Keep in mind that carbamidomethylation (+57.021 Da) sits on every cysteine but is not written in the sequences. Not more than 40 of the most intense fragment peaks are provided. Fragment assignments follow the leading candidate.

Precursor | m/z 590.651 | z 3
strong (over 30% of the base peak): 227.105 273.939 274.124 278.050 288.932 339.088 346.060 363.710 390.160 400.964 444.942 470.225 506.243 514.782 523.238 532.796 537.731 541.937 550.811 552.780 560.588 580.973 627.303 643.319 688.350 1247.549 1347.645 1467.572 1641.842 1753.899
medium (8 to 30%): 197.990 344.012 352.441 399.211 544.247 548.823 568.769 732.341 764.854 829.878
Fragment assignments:
mz,ion
363.71,b7++
532.80,b10-H2O++
688.35,y5+
1641.84,y14+
Plausible peptides:
- KISTAPQLDQCPQRK - 60%
Neutral mass: 1768.931 Da

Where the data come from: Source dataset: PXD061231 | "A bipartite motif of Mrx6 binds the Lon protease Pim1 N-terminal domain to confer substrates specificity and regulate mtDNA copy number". Sampled organism(s): Saccharomyces cerevisiae. Experimental condition: material: mitochondria. The digest was prepared with trypsin. For these measurements the instrument was impact II. Processing: isotope clusters collapsed and converted to charge 1; other peaks left as measured.